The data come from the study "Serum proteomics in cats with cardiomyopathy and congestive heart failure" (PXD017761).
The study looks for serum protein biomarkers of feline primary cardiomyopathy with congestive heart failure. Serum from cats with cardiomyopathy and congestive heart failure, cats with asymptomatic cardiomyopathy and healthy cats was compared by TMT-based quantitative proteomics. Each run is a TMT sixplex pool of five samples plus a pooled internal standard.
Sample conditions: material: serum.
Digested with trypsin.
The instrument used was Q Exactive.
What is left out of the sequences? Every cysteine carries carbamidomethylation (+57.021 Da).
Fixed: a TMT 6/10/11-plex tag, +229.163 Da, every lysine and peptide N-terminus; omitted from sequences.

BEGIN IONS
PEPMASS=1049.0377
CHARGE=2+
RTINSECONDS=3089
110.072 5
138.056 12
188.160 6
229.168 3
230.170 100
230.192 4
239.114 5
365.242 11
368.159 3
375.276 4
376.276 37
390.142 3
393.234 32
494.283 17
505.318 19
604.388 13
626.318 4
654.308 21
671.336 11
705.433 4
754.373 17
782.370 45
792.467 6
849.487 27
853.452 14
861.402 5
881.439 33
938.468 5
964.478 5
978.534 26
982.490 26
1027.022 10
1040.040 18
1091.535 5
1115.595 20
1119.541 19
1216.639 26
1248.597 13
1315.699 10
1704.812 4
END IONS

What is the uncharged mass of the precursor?
Take the m/z, subtract 1.00728, multiply what remains by 2, and you get 2096.061 Da.

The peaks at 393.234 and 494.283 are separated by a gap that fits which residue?
The spacing comes out at 101.049. That corresponds to threonine (T), residue mass 101.048.

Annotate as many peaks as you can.
376.276 (y(1) +K), 505.318 (y(2) +E), 604.388 (y(3) +V), 705.433 (y(4) +T), 792.467 (y(5) +S), 849.487 (y(6) +G), 978.534 (y(7) +E), 1115.595 (y(8) +H), 1216.639 (y(9) +T), 1315.699 (y(10) +V), 393.234 (b(1) +Y), 494.283 (b(2) +T), 654.308 (b(3) +C), 782.370 (b(4) +Q), 881.439 (b(5) +V), 982.490 (b(6) +T), 1119.541 (b(7) +H), 1248.597 (b(8) +E), 861.402 (b(13)++), 964.478 (b(6)-H2O), 365.242 (a(1)), 626.318 (a(3)), 754.373 (a(4)), 1040.040 (prec-H2O++), 239.114 (int. TH), 368.159 (int. THE), 390.142 (int. TCQ), 110.072 (H immonium), 230.170 (whole tag)

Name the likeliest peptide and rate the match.
YTCQVTHEGSTVEK 99%

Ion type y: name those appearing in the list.
y1, y2, y3, y4, y5, y6, y7, y8, y9 and y10.

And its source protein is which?
IgG lambda chain constant region (A0A291NH33), residues 50 to 63; number of other genes with the same peptide: 1.

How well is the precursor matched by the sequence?
Theory gives m/z 1049.0380; the error is then -0.3 ppm.